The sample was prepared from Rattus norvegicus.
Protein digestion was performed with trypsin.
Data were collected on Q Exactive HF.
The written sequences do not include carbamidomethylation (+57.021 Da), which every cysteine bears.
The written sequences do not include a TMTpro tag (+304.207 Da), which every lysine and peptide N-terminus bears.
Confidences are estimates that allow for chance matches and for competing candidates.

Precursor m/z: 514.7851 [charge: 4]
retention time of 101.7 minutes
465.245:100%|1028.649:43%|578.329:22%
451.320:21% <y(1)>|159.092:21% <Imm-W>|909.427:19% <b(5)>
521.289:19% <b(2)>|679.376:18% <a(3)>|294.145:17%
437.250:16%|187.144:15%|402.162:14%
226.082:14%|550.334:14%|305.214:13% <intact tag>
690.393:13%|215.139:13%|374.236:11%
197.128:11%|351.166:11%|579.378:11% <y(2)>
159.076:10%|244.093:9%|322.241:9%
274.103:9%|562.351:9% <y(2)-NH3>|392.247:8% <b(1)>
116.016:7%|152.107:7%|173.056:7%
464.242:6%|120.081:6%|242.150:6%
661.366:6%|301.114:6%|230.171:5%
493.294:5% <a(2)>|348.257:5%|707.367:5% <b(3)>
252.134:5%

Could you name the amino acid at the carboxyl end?
K (lysine).

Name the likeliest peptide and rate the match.
* SEWSDLLNDLQK - confident, 99%

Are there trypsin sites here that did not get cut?
Zero.